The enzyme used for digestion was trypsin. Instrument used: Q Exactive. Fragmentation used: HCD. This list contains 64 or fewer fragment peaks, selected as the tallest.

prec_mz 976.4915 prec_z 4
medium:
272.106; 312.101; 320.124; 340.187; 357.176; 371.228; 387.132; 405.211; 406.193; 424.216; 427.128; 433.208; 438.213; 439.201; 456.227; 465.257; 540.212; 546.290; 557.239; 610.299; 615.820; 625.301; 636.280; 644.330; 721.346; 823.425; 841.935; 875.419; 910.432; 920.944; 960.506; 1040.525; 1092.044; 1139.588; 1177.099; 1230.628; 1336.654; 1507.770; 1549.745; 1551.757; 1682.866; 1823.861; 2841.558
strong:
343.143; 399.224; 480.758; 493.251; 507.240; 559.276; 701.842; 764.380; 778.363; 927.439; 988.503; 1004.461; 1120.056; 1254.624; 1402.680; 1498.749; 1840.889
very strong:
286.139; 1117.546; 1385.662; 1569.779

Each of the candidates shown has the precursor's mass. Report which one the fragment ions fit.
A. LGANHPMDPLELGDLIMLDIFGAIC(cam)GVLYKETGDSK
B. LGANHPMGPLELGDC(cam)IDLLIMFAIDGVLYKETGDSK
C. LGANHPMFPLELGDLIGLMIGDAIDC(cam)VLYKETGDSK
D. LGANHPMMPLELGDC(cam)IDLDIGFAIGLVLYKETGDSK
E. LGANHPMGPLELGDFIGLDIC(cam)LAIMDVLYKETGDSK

LGANHPMGPLELGDFIGLDIC(cam)LAIMDVLYKETGDSK, choice E. The matched b and y ions number 9 for A, 20 for B, 9 for C, 10 for D and 27 for E.

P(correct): 0.99
Interpreted peaks: 406.193 y4, 507.240 y5, 636.280 y6, 764.380 y7, 927.439 y8, 1040.525 y9, 1139.588 y10, 1254.624 y11, 1385.662 y12, 1498.749 y13, 1569.779 y14, 1682.866 y15, 841.935 y15++, 493.251 b5, 721.346 b7, 778.363 b8, 875.419 b9, 438.213 b9++, 988.503 b10, 1117.546 b11, 559.276 b11++, 1230.628 b12, 615.820 b12++, 644.330 b13++, 1402.680 b14, 701.842 b14++, 1549.745 b15, 465.257 a5, 960.506 a10, 286.139 internal-LGD, 320.124 internal-GDF, 340.187 internal-PLE, 399.224 internal-IGLD, 433.208 internal-LGDF, 625.301 internal-PMGPLE